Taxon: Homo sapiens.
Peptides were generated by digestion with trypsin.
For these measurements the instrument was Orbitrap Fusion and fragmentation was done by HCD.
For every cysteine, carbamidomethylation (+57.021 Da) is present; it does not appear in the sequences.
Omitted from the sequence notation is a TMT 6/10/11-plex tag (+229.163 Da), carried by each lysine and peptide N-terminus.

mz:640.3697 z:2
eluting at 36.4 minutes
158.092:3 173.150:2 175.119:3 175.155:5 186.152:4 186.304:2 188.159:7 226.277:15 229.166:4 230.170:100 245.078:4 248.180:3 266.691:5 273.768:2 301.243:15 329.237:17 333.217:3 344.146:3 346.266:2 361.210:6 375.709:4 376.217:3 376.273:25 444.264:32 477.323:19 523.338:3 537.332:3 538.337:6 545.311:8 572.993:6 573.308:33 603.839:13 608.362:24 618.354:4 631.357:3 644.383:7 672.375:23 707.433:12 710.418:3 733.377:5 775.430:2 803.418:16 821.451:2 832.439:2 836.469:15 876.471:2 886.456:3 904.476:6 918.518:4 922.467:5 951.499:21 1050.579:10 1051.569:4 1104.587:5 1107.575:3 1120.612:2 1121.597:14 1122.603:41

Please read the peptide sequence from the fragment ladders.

The precursor m/z of 640.3697 at charge 2+ translates to a neutral mass of 1278.725 Da.

Take water plus a proton (19.018) as the start and read the y series from the C-terminus:
y1 376.273: +357.255 = K(+229.16)
y2 477.323: +101.050 = T
y3 608.362: +131.039 = M
y4 707.433: +99.071 = V
y5 836.469: +129.036 = E
y6 951.499: +115.030 = D
From the end of the y ladder to the whole peptide (MH+): 328.23 = V with the terminal +229.16

b series, read from the N-terminus, beginning at a proton (1.007):
b1 329.237: +328.230 = V with the terminal +229.16
b2 444.264: +115.027 = D
b3 573.308: +129.044 = E
b4 672.375: +99.067 = V
b5 803.418: +131.043 = M
From the last b ion to the whole peptide (MH+, less water): 458.30 = a gap that fits K(+229.16) + T (order open)

The matched peptide reads VDEVMTK and has a calculated mass of 1278.726 Da.

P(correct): 99%
Assignments: 230.170 = tag ion; 245.078 = internal DE; 301.243 = a1; 329.237 = b1; 344.146 = internal DEV; 376.273 = y1; 444.264 = b2; 477.323 = y2; 545.311 = a3; 573.308 = b3; 608.362 = y3; 631.357 = parent-H2O++; 644.383 = a4; 672.375 = b4; 707.433 = y4; 803.418 = b5; 836.469 = y5; 886.456 = b6-H2O; 951.499 = y6